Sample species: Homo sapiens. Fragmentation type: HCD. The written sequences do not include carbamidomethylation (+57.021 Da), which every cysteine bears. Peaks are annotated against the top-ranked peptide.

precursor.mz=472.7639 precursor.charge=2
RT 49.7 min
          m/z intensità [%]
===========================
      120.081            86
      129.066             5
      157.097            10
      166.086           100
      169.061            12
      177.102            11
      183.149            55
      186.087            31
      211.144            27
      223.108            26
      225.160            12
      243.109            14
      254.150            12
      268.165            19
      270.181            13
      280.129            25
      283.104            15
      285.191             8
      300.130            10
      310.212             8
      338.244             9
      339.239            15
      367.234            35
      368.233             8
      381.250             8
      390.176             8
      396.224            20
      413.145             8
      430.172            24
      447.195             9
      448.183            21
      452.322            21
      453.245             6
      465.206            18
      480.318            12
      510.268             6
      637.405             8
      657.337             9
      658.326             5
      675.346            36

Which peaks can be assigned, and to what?
m/z 166.086: y1 +F
m/z 223.108: y2 +G
m/z 280.129: y3 +G
m/z 465.206: y5 +GQ
m/z 675.346: y7 +PI
m/z 157.097: b2 +VG
m/z 270.181: b3 +L
m/z 367.234: b4 +P
m/z 480.318: b5 +I
m/z 390.176: y4-H2O
m/z 448.183: y5-NH3
m/z 658.326: y7-NH3
m/z 339.239: a4
m/z 452.322: a5
m/z 183.149: int. LP-CO
m/z 186.087: int. GQ
m/z 211.144: int. LP
m/z 243.109: int. GQG
m/z 268.165: int. GLP
m/z 300.130: int. GQGG
m/z 381.250: int. GLPI
m/z 396.224: int. PIGQ
m/z 453.245: int. PIGQG
m/z 510.268: int. PIGQGG
m/z 120.081: Imm-F

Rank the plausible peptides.
VGLPIGQGGF
Confidence in the match: confident, 99%
Next best: none in contention

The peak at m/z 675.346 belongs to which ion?
The peak at m/z 675.346 is the ion y7, which here means the last 7 residues (PIGQGGF), charge 1+.

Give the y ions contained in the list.
y1, y2, y3, y5 and y7.

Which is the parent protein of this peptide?
Serine/threonine-protein kinase VRK1 (VRK1, Q99986), residues 39 to 48.

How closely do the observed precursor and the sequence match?
Calculation gives m/z 472.7636, hence an error of +0.6 ppm.